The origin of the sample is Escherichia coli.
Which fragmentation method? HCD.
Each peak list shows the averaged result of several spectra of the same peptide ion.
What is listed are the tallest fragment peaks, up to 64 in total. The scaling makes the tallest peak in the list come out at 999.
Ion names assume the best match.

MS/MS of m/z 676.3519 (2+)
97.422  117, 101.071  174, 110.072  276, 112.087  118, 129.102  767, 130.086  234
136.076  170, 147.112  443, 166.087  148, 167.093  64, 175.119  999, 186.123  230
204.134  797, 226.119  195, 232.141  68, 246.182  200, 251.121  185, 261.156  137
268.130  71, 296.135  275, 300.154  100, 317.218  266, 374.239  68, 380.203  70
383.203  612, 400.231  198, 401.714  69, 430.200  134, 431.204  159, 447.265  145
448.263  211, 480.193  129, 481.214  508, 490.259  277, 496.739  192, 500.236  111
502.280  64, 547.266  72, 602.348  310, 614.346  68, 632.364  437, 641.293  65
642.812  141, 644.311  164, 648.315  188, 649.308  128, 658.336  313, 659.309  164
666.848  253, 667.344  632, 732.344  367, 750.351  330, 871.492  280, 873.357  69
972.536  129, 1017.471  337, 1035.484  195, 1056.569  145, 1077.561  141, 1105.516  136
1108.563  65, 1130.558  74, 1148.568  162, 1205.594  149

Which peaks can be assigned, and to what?
147.112: y1 +K | 204.134: y2 +G | 317.218: y3 +I | 602.348: y6 +PST | 871.492: y9 +PAT | 1056.569: y11 +GQ | 296.135: b2 +TH(+57.02) | 481.214: b4 +GQ | 649.308: b6 +PA | 750.351: b7 +T | 1035.484: b10 +PST | 1148.568: b11 +I | 1205.594: b12 +G | 129.102: y1-18 | 130.086: y1-17 | 186.123: y2-18 | 732.344: b7-18 | 1017.471: b10-18 | 1130.558: b11-18 | 667.344: p-18^2 | 226.119: QP internal | 101.071: Q immonium | 110.072: H immonium

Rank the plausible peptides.
TH(+57.02)GQPATPSTIGK
Estimated confidence: fairly confident, 95%